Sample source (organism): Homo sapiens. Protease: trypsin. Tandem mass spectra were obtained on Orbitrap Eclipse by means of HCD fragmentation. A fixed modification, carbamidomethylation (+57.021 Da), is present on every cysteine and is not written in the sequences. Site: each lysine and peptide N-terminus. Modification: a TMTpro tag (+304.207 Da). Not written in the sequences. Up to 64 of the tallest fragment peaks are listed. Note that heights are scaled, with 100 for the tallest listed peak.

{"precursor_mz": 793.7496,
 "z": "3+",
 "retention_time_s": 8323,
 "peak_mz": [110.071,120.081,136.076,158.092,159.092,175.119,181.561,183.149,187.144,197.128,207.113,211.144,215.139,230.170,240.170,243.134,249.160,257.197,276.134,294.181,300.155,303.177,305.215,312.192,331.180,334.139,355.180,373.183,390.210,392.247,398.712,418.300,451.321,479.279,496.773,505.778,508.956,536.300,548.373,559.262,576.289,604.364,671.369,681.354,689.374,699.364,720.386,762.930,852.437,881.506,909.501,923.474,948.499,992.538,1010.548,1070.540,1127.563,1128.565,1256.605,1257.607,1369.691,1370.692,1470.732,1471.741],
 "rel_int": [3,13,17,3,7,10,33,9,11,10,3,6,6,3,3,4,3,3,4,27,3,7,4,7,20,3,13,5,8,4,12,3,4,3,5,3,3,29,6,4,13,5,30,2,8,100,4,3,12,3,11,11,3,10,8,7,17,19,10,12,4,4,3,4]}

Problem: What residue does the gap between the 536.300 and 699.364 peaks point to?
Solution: A difference of 163.064 is observed; it matches tyrosine (Y), residue mass 163.063.

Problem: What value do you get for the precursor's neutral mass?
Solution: The value is 2378.227 Da, the product of (m/z − 1.00728) and 3.

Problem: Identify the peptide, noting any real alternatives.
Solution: SSGYPLTIEGFAYLWSGAR
P(correct): 99%

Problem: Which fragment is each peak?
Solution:
120.081: immonium F
136.076: immonium Y
158.092: y1-NH3
159.092: immonium W
175.119: y1
183.149: int(PL-CO)
187.144: int(LT-CO)
197.128: int(LT-H2O)
211.144: int(PL)
215.139: int(LT)
243.134: int(IE)
276.134: int(GFA)
294.181: int(PLT-H2O)
300.155: int(IEG)
303.177: y3
305.215: cleaved tag
312.192: int(PLT)
334.139: int(EGF)
373.183: y4-NH3
390.210: y4
392.247: b1
479.279: b2
536.300: b3
559.262: y5-NH3
576.289: y5
671.369: y6-H2O
681.354: b4-H2O
689.374: y6
699.364: b4
852.437: y7
881.506: a6
909.501: b6
923.474: y8
992.538: b7-H2O
1010.548: b7
1070.540: y9
1127.563: y10
1128.565: y10 iso1
1256.605: y11
1257.607: y11 iso1
1369.691: y12
1370.692: y12 iso1
1470.732: y13
1471.741: y13 iso1

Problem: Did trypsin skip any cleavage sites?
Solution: Zero missed sites.

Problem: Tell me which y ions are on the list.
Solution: y1, y3, y4, y5, y6, y7, y8, y9, y10, y11, y12 and y13.

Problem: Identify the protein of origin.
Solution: Heterogeneous nuclear ribonucleoprotein U-like protein 1 (HNRNPUL1, Q9BUJ2), residues 229 to 247.